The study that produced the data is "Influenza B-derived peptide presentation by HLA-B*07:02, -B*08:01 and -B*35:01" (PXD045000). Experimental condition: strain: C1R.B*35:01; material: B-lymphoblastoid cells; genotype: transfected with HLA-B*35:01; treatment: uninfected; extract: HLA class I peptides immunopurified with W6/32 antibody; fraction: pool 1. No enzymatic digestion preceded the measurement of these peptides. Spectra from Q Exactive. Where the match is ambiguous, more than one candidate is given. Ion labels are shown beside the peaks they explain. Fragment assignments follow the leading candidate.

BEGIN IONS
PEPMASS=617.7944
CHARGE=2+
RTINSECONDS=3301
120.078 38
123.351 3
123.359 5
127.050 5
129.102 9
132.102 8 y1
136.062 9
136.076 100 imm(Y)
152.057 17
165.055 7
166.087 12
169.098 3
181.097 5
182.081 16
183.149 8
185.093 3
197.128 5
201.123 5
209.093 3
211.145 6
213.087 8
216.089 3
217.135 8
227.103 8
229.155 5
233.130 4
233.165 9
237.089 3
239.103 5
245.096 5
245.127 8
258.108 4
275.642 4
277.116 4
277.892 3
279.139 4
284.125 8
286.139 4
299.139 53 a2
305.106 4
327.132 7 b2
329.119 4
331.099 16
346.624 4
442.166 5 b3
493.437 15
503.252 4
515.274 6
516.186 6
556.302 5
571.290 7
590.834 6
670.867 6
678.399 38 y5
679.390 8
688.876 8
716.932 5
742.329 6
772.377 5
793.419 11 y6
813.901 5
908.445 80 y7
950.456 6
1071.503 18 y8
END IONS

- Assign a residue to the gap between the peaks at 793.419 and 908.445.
  The gap amounts to 115.026; the matching residue is aspartate (D) at residue mass 115.027.

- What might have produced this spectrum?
  YYDDYRVQL (0.99)

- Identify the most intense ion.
  m/z: 136.076 | Ion: imm(Y) | Description: the immonium ion of tyrosine